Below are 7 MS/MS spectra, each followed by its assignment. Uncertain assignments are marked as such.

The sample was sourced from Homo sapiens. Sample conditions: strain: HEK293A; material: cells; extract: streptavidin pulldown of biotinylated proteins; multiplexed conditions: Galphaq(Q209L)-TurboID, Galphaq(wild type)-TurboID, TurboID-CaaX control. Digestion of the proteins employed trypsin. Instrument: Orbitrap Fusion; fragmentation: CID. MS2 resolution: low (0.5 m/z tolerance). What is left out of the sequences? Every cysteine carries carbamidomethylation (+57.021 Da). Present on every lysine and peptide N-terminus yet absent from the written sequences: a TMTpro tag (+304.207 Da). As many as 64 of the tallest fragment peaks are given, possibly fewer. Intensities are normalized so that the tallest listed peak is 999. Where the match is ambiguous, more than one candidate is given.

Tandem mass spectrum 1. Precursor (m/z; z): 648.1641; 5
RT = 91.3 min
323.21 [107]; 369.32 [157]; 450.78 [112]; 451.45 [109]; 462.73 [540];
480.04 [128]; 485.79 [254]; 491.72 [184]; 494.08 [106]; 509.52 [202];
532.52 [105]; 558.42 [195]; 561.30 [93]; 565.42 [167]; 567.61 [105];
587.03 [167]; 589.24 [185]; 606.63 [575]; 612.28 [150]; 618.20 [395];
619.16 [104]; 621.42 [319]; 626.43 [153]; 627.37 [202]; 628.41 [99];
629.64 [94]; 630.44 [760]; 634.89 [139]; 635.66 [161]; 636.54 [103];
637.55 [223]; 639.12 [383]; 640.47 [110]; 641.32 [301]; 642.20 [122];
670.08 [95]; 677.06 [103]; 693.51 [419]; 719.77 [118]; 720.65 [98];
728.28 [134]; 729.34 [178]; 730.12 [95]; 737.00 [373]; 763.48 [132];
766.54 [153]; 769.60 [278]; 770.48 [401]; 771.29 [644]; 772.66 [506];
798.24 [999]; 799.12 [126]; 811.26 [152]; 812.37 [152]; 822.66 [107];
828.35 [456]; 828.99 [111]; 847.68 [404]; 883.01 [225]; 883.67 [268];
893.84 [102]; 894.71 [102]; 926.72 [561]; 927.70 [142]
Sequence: unidentified

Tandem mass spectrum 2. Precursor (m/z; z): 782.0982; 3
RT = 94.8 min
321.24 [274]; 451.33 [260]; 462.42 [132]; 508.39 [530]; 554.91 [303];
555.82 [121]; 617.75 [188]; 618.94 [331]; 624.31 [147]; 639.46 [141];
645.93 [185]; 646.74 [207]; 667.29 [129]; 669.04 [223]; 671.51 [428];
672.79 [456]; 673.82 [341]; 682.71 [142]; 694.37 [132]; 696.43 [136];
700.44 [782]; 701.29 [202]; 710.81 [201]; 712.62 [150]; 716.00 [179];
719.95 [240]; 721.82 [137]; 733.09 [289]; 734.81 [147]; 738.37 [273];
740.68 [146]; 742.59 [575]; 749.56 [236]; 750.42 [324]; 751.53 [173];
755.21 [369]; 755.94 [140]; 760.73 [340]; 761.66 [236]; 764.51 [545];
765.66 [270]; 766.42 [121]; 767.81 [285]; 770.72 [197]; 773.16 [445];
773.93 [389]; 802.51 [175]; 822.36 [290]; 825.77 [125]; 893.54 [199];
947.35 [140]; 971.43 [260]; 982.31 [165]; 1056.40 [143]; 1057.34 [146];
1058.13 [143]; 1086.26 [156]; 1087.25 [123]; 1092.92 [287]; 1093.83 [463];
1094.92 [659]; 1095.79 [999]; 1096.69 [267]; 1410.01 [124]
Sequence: not identified

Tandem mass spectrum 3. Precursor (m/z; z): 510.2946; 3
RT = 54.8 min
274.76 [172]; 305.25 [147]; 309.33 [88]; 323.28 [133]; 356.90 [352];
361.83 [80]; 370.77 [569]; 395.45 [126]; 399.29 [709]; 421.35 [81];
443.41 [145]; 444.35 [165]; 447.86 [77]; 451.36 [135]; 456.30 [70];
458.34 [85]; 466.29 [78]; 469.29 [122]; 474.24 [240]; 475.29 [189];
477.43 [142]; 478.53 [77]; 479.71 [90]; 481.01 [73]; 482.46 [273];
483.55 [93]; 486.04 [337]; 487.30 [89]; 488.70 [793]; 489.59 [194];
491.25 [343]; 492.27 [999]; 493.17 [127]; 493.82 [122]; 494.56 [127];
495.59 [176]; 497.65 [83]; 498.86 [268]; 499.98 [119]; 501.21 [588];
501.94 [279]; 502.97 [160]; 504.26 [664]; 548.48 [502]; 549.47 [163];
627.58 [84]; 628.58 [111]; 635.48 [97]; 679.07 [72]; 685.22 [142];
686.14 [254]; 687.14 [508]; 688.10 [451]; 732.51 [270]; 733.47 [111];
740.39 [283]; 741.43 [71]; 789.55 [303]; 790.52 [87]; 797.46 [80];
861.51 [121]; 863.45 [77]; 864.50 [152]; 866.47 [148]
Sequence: GSGPHGPSPK
Confidence: fair
Close rivals: none found
Peak identities: 451.36 [y1], 548.48 [y2], 635.48 [y3], 732.51 [y4], 789.55 [y5], 395.45 [y5++], 740.39 [b5], 370.77 [b5++], 797.46 [b6], 399.29 [b6++], 447.86 [b7++], 491.25 [b8++], 361.83 [b5-H2O++], 421.35 [a2], 549.47 [y2 isotope], 733.47 [y4 isotope], 741.43 [b5 isotope], 790.52 [y5 isotope]

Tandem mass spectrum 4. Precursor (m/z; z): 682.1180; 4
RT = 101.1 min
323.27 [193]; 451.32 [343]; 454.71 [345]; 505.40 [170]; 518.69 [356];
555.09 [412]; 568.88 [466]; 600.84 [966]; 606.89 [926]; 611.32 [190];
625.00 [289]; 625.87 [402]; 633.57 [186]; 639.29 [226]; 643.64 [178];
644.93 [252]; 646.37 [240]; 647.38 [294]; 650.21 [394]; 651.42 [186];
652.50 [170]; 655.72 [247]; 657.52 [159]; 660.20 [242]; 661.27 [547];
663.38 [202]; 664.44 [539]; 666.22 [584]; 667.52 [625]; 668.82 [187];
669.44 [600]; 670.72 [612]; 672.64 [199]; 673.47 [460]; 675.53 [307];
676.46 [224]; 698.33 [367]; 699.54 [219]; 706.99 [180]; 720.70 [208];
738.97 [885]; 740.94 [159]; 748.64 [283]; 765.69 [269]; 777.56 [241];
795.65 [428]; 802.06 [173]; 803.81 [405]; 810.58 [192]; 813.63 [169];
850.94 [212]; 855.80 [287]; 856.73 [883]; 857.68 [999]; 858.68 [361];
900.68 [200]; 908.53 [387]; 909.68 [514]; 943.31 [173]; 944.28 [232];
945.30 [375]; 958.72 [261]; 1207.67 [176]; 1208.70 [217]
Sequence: no reliable match

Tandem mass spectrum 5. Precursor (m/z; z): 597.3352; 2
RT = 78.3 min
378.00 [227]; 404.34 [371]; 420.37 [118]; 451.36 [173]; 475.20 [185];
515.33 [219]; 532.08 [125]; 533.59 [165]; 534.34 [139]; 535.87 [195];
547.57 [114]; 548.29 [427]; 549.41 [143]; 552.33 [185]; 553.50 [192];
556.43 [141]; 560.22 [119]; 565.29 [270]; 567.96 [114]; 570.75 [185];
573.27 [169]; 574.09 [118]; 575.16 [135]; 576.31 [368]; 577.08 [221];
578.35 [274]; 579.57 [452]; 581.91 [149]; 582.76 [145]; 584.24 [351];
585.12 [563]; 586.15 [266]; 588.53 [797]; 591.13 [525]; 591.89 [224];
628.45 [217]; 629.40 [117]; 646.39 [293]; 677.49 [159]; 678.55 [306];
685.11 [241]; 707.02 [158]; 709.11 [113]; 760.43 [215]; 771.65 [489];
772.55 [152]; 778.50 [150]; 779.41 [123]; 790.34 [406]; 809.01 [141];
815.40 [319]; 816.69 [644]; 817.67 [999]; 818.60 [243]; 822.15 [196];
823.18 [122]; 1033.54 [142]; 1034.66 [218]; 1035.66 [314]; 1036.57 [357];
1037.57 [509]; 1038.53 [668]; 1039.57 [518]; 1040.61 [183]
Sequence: VIECNVR
Confidence: speculative
Close rivals: none found
Peak identities: 548.29 [y4], 677.49 [y5], 790.34 [y6], 404.34 [b1], 646.39 [b3], 628.45 [b3-H2O], 588.53 [parent-H2O++], 549.41 [y4 isotope], 629.40 [b3-H2O isotope]

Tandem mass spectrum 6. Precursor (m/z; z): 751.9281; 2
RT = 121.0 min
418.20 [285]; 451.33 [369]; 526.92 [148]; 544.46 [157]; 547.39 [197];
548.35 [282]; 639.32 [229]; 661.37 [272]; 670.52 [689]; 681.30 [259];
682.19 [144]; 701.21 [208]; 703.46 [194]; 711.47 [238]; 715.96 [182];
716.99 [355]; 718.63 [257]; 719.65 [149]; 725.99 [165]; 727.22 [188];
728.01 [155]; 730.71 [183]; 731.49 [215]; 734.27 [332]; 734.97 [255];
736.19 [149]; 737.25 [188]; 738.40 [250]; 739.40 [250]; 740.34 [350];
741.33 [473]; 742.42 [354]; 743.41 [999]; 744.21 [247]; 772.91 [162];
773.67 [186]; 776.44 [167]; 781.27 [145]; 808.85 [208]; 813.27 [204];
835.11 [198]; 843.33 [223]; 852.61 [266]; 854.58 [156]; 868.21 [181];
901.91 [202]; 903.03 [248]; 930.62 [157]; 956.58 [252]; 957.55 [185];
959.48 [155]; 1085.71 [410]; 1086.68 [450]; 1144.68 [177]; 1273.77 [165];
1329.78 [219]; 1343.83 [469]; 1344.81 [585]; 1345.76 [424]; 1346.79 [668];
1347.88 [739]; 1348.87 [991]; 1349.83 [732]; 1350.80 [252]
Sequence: LENSPLGEALR
Confidence: tentative
Close rivals: none found
Peak identities: 956.58 [y9], 1085.71 [y10], 418.20 [b1], 547.39 [b2], 661.37 [b3], 1144.68 [b8], 738.40 [y7-NH3], 731.49 [b4-NH3], 957.55 [y9 isotope]

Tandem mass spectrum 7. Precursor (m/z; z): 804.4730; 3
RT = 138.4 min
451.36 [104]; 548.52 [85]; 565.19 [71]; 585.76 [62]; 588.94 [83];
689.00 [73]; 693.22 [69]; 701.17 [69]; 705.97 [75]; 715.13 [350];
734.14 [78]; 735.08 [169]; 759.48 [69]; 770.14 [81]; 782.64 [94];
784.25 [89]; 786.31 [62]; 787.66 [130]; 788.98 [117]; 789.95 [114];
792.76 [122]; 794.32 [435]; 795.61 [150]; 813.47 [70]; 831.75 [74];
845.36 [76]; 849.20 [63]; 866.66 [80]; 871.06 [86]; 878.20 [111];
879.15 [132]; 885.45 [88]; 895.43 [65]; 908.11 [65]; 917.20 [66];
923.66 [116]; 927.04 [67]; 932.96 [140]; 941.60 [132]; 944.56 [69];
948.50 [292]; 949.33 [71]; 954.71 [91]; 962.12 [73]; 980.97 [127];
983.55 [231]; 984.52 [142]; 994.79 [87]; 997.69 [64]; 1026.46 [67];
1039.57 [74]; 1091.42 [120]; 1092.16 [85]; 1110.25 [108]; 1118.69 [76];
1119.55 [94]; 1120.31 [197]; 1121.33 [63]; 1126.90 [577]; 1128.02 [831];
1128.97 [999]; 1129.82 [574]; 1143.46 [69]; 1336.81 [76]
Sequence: FLNDTTKPVGLLLSER
Confidence: fair
Close rivals: none found
Peak identities: 787.66 [y7], 983.55 [y9], 980.97 [y15++], 565.19 [b2], 794.32 [b4], 895.43 [b5], 715.13 [b7++], 954.71 [b12++], 1119.55 [b15++], 1110.25 [b15-H2O++], 984.52 [y9 isotope]